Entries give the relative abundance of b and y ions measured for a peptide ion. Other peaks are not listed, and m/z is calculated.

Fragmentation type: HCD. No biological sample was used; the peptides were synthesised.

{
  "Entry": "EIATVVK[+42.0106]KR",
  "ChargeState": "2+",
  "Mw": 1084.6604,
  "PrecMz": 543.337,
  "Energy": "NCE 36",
  "mz": [175.12, 243.13, 286.70, 303.21, 314.17, 336.23, 386.76, 415.22, 422.27, 473.32, 478.82, 572.39, 671.46, 772.50, 843.54],
  "I": [200, 200, 50, 90, 40, 110, 120, 20, 160, 280, 40, 750, 470, 600, 1000],
  "label": ["y1", "b2", "y4^2", "y2", "b3", "y5^2", "y6^2", "b4", "y7^2", "y3", "y8^2", "y4", "y5", "y6", "y7"]
}

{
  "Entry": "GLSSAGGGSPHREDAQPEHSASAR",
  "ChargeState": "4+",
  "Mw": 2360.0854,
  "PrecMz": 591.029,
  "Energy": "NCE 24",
  "mz": [171.11, 258.14, 314.66, 345.18, 416.21, 427.71, 491.26, 527.26, 563.27, 587.28, 592.28, 611.29, 628.32, 630.29, 649.29, 672.98, 701.99, 731.00, 844.40, 854.41],
  "I": [190, 80, 20, 10, 50, 60, 20, 50, 40, 110, 20, 50, 20, 170, 1000, 430, 330, 720, 10, 30],
  "label": ["b2", "b3", "y6^2", "b4", "b5", "y8^2", "y5", "y10^2", "y15^3", "b8", "y16^3", "y17^3", "y6", "y18^3", "y12^2", "y20^3", "y21^3", "y22^3", "y15^2", "y8"]
}

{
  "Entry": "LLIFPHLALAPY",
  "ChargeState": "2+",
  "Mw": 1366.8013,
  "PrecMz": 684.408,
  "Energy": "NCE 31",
  "mz": [182.08, 227.18, 279.13, 340.26, 350.17, 721.44, 834.52, 881.49, 905.56, 1018.64, 1028.56, 1089.68, 1141.64],
  "I": [10, 140, 1000, 30, 50, 20, 30, 10, 50, 60, 10, 120, 10],
  "label": ["y1", "b2", "y2", "b3", "y3", "b6", "b7", "y8", "b8", "b9", "y9", "b10", "y10"]
}

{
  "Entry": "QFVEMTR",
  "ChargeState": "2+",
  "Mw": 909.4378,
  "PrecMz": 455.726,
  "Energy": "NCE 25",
  "mz": [175.12, 276.13, 276.17, 318.16, 375.20, 407.21, 536.25, 635.32, 782.39],
  "I": [90, 110, 160, 140, 20, 500, 1000, 810, 150],
  "label": ["y1", "b2", "y2", "y5^2", "b3", "y3", "y4", "y5", "y6"]
}

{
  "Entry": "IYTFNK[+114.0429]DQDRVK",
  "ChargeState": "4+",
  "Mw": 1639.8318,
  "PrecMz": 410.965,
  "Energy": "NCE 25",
  "mz": [147.11, 277.15, 323.19, 380.70, 402.28, 421.89, 455.57, 501.77, 509.92, 517.31, 558.79, 632.33, 645.37, 682.85, 760.39],
  "I": [110, 130, 100, 180, 70, 70, 250, 150, 180, 70, 570, 1000, 80, 600, 100],
  "label": ["y1", "b2", "y5^2", "y6^2", "y3", "y9^3", "y10^3", "y7^2", "y11^3", "y4", "y8^2", "y9^2", "y5", "y10^2", "y6"]
}

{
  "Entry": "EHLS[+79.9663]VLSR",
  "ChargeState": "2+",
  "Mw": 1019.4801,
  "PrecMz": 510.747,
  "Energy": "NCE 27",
  "mz": [175.12, 262.15, 267.11, 375.24, 380.19, 446.23, 474.30, 641.30, 754.39],
  "I": [880, 380, 1000, 410, 400, 530, 330, 420, 280],
  "label": ["y1", "y2", "b2", "y3", "b3", "y7^2", "y4", "y5", "y6"]
}